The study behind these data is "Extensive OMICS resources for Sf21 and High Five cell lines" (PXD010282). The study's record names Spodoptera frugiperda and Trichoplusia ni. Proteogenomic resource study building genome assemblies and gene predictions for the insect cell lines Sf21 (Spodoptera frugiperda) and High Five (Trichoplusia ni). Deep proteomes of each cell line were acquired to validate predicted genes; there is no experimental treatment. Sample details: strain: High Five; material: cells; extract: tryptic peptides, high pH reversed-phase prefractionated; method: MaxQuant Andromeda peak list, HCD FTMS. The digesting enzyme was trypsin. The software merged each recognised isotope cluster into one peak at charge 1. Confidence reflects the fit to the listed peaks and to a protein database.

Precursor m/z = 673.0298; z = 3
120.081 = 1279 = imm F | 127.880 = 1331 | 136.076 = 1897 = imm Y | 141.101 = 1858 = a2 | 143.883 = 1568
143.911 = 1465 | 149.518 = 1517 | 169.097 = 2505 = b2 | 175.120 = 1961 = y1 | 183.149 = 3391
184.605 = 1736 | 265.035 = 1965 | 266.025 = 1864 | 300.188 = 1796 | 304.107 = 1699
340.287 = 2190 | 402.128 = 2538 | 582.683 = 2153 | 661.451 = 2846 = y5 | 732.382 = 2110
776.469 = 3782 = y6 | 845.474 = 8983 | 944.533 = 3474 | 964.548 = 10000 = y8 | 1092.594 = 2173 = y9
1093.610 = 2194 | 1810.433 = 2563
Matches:
1. APIYEHTLQSTDFLIIR (prob. 0.90)
PTMs: none
Chemical formula: C93H145N23O27
Calculated mass: 2016.0680 Da
Matched intensity: 39%
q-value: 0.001
Protein: Transcription initiation factor TFIID subunit 1 (LOC113491941, A0A7E5V9L8)
Species: Trichoplusia ni
Measured neutral mass: 2016.068 Da
Residues the ladder does not order: A1-P2, I3-L8, S10-T11, F13-I16